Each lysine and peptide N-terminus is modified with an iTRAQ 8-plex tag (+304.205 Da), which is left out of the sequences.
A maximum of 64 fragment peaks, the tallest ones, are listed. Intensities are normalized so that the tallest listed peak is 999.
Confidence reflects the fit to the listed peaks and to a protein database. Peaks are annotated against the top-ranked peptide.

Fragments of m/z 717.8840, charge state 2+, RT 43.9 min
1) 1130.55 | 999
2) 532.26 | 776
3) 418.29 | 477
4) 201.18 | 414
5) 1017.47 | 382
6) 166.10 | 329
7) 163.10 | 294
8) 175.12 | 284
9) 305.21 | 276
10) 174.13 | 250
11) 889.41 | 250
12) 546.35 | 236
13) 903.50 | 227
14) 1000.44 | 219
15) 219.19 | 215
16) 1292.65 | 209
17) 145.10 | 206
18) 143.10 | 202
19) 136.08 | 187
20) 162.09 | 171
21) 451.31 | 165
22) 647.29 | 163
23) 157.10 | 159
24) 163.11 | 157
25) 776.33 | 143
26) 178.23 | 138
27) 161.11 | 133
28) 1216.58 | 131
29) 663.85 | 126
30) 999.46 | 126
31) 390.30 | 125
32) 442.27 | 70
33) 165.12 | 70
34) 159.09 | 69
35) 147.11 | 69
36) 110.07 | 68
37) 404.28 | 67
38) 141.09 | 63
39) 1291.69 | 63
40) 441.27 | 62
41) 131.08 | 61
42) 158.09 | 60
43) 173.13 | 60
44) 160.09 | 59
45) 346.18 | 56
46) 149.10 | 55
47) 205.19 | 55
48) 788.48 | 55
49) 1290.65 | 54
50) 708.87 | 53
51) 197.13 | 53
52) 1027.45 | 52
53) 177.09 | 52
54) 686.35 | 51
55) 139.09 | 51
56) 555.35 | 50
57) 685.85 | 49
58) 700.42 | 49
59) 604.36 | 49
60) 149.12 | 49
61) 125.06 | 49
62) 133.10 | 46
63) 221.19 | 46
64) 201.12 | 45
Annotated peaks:
532.26,y4
418.29,b1
1017.47,y8
175.12,y1
889.41,y7
546.35,b2
903.50,b5
1000.44,y8-NH3
647.29,y5
776.33,y6
999.46,y8-H2O
390.30,a1
159.09,immonium W
158.09,y1-NH3
346.18,y3
788.48,b4
708.87,precursor-H2O++
Hits:
1) IQLEDWNGR | almost certain
Modified residues: only the fixed ones
Chemical formula: C56[13C]7H99N18[15N]O19
Calculated monoisotopic mass: 1433.7570 Da
Mass error: -2.5 ppm
Source protein: Fibrinogen gamma-B chain (FGG, P12799)
Residues: 273-281
Observed mass: 1433.753 Da
Stretches of unproven order: N7-G8

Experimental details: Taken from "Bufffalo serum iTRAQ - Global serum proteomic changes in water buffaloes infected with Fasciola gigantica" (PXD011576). The sample was prepared from Bos taurus. Experimental condition: material: serum; extract: abundant protein depletion (ProteoMiner), tryptic peptides. The peptides result from digestion with trypsin. Data were collected with HCD fragmentation on LTQ Orbitrap.